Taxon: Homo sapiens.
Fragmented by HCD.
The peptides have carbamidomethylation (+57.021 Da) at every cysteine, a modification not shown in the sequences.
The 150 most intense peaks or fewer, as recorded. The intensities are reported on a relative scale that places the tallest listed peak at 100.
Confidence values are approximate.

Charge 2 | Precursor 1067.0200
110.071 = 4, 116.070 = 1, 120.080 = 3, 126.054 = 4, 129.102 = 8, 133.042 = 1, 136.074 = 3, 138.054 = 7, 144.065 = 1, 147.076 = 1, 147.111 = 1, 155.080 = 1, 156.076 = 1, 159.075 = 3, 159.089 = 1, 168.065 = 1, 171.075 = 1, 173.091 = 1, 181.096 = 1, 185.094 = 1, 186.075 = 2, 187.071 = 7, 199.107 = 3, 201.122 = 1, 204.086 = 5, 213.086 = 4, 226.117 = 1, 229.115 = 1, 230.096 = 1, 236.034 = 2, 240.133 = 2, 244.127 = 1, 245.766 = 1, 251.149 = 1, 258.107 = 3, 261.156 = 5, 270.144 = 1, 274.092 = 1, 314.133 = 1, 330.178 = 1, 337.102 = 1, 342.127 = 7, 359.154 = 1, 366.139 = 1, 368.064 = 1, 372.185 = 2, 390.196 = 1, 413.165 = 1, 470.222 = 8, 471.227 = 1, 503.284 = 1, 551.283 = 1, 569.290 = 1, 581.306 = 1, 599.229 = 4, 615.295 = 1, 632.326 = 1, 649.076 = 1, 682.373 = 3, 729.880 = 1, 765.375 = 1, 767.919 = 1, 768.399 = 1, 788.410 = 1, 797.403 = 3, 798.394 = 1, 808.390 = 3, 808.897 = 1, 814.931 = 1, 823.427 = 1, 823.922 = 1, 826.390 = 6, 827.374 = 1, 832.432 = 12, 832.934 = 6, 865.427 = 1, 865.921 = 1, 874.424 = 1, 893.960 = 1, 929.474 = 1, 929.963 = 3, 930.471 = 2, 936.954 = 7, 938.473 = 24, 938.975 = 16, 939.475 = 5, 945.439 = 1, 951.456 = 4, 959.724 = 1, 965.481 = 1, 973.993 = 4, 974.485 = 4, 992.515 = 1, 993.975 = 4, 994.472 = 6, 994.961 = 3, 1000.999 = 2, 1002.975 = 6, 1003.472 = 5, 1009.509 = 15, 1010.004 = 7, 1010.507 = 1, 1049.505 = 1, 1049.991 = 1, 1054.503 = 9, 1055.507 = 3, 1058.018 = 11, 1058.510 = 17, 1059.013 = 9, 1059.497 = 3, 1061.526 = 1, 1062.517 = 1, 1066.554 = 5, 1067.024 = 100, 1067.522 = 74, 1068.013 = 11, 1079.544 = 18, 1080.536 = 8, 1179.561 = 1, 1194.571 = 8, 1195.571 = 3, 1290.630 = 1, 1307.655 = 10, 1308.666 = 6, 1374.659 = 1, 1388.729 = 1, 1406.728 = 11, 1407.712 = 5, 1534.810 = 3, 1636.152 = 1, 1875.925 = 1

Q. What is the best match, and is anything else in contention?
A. {"DAAPDEKVLDSGFREIENK": 0.90}

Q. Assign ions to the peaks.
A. immonium F 120.080, y1-H2O 129.102, y1 147.111, a2 159.075, b2 187.071, int. PD 213.086, int. AAP 240.133, y2-NH3 244.127, b3 258.107, y2 261.156, int. PDE 342.127, y3-H2O 372.185, y3 390.196, int. APDE 413.165, int. PDEK 470.222, int. PDEK M+1 471.227, y4 503.284, int. PDEKV 569.290, b6 599.229, y5-NH3 615.295, y5 632.326, int. PDEKVL 682.373, y13 2+ 767.919, a8 798.394, b8-H2O 808.390, y14-H2O 2+ 823.427, y14-NH3 2+ 823.922, b8 826.390, y14 2+ 832.432, y14 2+ M+1 832.934, y16-H2O 2+ 929.474, y16-NH3 2+ 929.963, y16-NH3 2+ M+1 930.471, b17 2+ 936.954, y16 2+ 938.473, y16 2+ M+1 938.975, y16 2+ M+2 939.475, y17-NH3 2+ 965.481, y17 2+ 973.993, y8 992.515, b18 2+ 993.975, b18 2+ M+1 994.472, y18-NH3 2+ 1000.999, y18 2+ 1009.509, y18 2+ M+1 1010.004, y18 2+ M+2 1010.507, b10 1054.503, b10 M+1 1055.507, precursor-H2O 2+ 1058.018, precursor-NH3 2+ 1058.510, precursor-NH3 2+ M+1 1059.013, y9-H2O 1061.526, precursor 2+ 1067.024, precursor 2+ M+1 1067.522, y9 1079.544, y10 1194.571, y10 M+1 1195.571, y11-NH3 1290.630, y11 1307.655, y11 M+1 1308.666, y12-H2O 1388.729, y12 1406.728, y13 1534.810, y16 1875.925